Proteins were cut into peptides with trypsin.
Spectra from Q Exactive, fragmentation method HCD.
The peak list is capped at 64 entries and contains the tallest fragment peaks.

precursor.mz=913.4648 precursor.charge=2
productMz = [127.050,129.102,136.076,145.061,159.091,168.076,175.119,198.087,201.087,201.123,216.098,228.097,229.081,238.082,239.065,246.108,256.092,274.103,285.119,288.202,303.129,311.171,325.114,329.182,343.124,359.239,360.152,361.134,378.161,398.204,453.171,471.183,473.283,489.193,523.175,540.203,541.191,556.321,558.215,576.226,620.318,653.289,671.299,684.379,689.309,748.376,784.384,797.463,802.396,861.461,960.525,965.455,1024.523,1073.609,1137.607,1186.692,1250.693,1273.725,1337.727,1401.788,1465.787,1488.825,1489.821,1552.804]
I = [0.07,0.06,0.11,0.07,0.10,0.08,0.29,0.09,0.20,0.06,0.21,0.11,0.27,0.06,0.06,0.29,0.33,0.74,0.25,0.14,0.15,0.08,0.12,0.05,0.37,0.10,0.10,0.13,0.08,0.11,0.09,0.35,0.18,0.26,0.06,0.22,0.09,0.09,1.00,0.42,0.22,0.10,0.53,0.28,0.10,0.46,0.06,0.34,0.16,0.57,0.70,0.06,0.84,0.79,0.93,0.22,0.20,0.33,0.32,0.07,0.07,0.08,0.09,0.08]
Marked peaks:
* 136.076 = Imm-Y
* 145.061 = a1
* 175.119 = y1
* 198.087 = internal SQ-H2O
* 201.123 = internal SI
* 216.098 = internal SQ
* 246.108 = a2
* 256.092 = b2-H2O
* 274.103 = b2
* 285.119 = internal SQS-H2O
* 288.202 = y2
* 303.129 = internal SQS
* 311.171 = internal QSI-H2O
* 329.182 = internal QSI
* 343.124 = b3-H2O
* 359.239 = y3
* 361.134 = b3
* 471.183 = b4-H2O
* 473.283 = y4
* 489.193 = b4
* 556.321 = y5-CH4SO
* 558.215 = b5-H2O
* 576.226 = b5
* 620.318 = y5
* 671.299 = b6-H2O
* 684.379 = y6-CH4SO
* 689.309 = b6
* 748.376 = y6
* 784.384 = b7-H2O
* 797.463 = y7-CH4SO
* 802.396 = b7
* 861.461 = y7
* 960.525 = y8-CH4SO
* 965.455 = b8
* 1024.523 = y8
* 1073.609 = y9-CH4SO
* 1137.607 = y9
* 1186.692 = y10-CH4SO
* 1250.693 = y10
* 1273.725 = y11-CH4SO
* 1337.727 = y11
* 1401.788 = y12-CH4SO
* 1465.787 = y12
* 1488.825 = y13-CH4SO
* 1489.821 = y13-CH4SO 13C
* 1552.804 = y13
Best hit: [Carbamidomethyl]-DTSQSILYLQM[Oxidation]NALR
Match probability: 70%
Not ruled out: none of these (30%)